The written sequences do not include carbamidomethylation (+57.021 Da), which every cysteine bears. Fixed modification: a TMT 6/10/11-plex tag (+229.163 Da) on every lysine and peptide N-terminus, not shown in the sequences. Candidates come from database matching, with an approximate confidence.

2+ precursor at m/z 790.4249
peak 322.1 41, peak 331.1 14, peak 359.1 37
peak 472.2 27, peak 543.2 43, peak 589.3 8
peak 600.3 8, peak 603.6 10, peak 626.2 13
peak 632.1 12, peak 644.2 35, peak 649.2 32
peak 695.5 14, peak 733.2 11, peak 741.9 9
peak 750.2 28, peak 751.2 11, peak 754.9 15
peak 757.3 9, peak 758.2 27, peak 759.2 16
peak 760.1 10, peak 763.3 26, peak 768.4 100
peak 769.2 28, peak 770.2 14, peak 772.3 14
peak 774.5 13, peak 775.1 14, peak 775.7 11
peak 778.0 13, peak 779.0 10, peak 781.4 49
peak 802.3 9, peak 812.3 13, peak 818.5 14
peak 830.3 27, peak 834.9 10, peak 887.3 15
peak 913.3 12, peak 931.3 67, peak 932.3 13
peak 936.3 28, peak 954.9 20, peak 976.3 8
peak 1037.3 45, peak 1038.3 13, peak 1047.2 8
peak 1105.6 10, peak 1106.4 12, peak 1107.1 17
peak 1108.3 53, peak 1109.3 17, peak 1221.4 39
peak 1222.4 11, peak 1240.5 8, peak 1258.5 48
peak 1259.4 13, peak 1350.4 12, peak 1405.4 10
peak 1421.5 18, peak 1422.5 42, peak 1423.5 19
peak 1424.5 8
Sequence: ELATWTPTEFR
Est. probability: 99%
Other contenders: n/a
Protein: Protein S100-A3 (S100A3, P33764) | Protein positions: 41-51 | Stretches of unproven order: P7-E9
Interpreted peaks:
322.1 y2
331.1 a1
359.1 b1
472.2 b2
543.2 b3
626.2 b4-H2O
632.1 y5-NH3
644.2 b4
649.2 y5
733.2 y6-NH3
750.2 y6
751.2 y6 13C
781.4 prec-H2O++
802.3 a5
812.3 b5-H2O
830.3 b5
913.3 b6-H2O
931.3 b6
932.3 b6 13C
936.3 y7
1037.3 y8
1038.3 y8 13C
1108.3 y9
1109.3 y9 13C
1221.4 y10
1222.4 y10 13C
1240.5 b9-H2O
1258.5 b9
1259.4 b9 13C
1405.4 b10

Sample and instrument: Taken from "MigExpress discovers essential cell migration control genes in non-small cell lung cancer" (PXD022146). The sample is from Homo sapiens. The sample: material: cultured cells (cell lysate); medium: RPMI with 10% FBS. The peptides come from proteins digested with trypsin. Data were collected with CID fragmentation on Orbitrap Fusion Lumos. Low-resolution MS/MS; allow 0.5 m/z on fragment masses.